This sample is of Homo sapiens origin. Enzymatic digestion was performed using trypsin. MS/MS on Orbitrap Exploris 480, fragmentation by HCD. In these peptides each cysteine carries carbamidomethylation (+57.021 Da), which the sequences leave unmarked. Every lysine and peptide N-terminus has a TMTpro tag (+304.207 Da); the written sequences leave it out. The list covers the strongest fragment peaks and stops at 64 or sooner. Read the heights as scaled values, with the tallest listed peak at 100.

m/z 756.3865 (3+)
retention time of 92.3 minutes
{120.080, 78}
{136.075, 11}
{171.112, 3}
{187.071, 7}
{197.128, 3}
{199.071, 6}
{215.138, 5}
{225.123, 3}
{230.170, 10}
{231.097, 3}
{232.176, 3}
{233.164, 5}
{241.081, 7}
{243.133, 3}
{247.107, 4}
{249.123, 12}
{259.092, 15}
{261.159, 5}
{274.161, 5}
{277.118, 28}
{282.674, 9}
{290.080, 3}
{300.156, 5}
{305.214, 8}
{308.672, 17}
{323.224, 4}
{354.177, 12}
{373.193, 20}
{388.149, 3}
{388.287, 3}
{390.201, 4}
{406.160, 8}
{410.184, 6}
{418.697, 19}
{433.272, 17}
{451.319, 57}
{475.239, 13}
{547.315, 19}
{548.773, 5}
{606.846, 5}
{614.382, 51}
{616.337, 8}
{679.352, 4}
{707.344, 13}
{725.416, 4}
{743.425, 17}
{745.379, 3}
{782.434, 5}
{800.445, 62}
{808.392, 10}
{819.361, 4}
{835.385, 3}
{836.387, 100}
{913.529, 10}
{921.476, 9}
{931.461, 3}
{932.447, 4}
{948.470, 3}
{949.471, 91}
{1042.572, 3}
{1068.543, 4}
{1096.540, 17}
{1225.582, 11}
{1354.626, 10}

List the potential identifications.
QNCELFEQ[Deamidated]LGEYK
Certainty: almost certain, 99%
Alternative assignments: nothing close

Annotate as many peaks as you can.
120.080 imm(F), 136.075 imm(Y), 171.112 LG internal, 187.071 GE internal, 215.138 EL-CO internal, 225.123 EL-H2O internal, 231.097 EQ[Deamidated]-CO internal, 233.164 LF-CO internal, 241.081 EQ[Deamidated]-H2O internal, 243.133 EL internal, 249.123 FE-CO internal, 259.092 EQ[Deamidated] internal, 261.159 LF internal, 277.118 FE internal, 290.080 CE internal, 300.156 Q[Deamidated]LG internal, 305.214 intact tag, 388.149 FEQ[Deamidated]-H2O internal, 390.201 ELF internal, 406.160 FEQ[Deamidated] internal, 433.272 b1+, 451.319 y1+, 547.315 b2+, 614.382 y2+, 679.352 a3+, 707.344 b3+, 725.416 y3-H2O+, 743.425 y3+, 782.434 y4-H2O+, 800.445 y4+, 808.392 a4+, 819.361 b4-NH3+, 836.387 b4+, 913.529 y5+, 921.476 a5+, 931.461 b5-H2O+, 932.447 b5-NH3+, 949.471 b5+, 1042.572 y6+, 1068.543 a6+, 1096.540 b6+, 1225.582 b7+, 1354.626 b8+

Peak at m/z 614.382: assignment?
The peak at m/z 614.382 is the ion y2+, which here means the last 2 residues (YK), charge 1+.